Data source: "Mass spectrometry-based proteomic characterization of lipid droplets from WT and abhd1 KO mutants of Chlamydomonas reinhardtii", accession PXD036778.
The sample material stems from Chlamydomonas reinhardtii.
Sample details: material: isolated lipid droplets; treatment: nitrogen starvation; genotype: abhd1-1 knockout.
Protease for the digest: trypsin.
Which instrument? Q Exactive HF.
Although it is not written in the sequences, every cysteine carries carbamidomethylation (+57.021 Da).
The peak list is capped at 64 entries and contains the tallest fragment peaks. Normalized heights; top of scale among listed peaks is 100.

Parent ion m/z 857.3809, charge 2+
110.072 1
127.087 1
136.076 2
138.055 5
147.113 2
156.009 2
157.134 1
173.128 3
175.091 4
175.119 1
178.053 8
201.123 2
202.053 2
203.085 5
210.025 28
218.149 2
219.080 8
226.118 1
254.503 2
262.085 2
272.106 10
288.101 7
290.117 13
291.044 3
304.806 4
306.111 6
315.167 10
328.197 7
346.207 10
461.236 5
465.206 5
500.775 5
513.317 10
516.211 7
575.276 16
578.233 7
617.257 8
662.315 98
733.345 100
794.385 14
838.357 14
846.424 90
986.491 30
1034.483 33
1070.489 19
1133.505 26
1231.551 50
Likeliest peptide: AM[+15.9949]SLNM[+15.9949]GMLASNDQAK
Estimated confidence: very high
Molecular formula: C67H116N20O26S3
Calculated mass: 1712.7532 Da
Mass error: -3.5 ppm
Explained intensity: 59%
Cleavages seen: 11 of 15
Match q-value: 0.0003
Protein match: Mitochondrial substrate carrier protein (CHLRE_16g672650v5, A0A2K3CVN0)
Position in protein: 153-168
Protein's organism: Chlamydomonas reinhardtii
Order not fixed by the main ion series: A1-M2, L4-M6, G7-M8
Marked peaks: 147.113 = y1; 201.123 = y2-17; 218.149 = y2; 219.080 = b2; 262.085 = int(NM[+15.9949]); 288.101 = b3-18; 306.111 = b3; 315.167 = int(SLN); 328.197 = y3-18; 346.207 = y3; 461.236 = y4; 516.211 = b5-17; 575.276 = y5; 662.315 = y6; 733.345 = y7; 846.424 = y8; 1034.483 = y10